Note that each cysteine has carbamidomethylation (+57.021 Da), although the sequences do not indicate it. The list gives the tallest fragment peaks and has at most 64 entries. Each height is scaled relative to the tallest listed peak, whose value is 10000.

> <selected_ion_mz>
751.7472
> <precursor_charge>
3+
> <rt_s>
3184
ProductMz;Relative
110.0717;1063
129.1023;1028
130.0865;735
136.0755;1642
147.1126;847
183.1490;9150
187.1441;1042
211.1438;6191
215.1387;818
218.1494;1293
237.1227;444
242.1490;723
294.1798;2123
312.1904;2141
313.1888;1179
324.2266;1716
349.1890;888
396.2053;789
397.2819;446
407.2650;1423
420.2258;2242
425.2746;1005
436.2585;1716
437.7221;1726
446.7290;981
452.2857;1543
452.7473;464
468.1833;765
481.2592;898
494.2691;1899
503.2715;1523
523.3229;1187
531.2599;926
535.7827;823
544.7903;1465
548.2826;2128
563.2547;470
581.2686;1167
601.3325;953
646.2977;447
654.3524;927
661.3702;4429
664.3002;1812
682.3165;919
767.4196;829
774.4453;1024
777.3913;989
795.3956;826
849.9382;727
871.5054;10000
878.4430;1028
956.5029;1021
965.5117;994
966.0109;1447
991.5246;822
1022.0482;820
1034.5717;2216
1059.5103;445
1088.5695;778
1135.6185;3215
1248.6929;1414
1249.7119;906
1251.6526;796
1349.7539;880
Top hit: IPLTLGGDHTITYPILQAMAK
Match confidence: 99%
Precursor error: -1.8 ppm; Intensity explained: 80%; Cleavages seen: 16 of 20; Protein match: Guanidino acid hydrolase, mitochondrial (AGMAT, Q9BSE5); Protein positions: 154-174; Precursor neutral mass: 2252.220 Da
Annotated peaks: 110.0717 = immonium H; 129.1023 = y1-H2O; 130.0865 = y1-NH3; 136.0755 = immonium Y; 147.1126 = y1; 183.1490 = a2; 187.1441 = internal-LT-CO; 211.1438 = b2; 215.1387 = internal-LT; 218.1494 = y2; 242.1490 = internal-LQ; 294.1798 = internal-PLT-H2O; 312.1904 = internal-PLT; 313.1888 = internal-LQA; 324.2266 = b3; 349.1890 = y3; 397.2819 = a4; 407.2650 = b4-H2O; 420.2258 = y4; 425.2746 = b4; 436.2585 = y8++; 452.2857 = internal-PILQ; 452.7473 = b9++; 494.2691 = b10-H2O++; 503.2715 = b10++; 523.3229 = internal-PILQA; 531.2599 = y5-NH3; 548.2826 = y5; 601.3325 = b12-H2O++; 661.3702 = y6; 767.4196 = b8; 774.4453 = y7; 849.9382 = y16-NH3++; 871.5054 = y8; 956.5029 = y18-H2O++; 965.5117 = y18++; 966.0109 = y18++ M+1; 1022.0482 = y19++; 1034.5717 = y9; 1135.6185 = y10; 1248.6929 = y11; 1349.7539 = y12

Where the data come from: Sample source (organism): Homo sapiens. Fragmentation: HCD.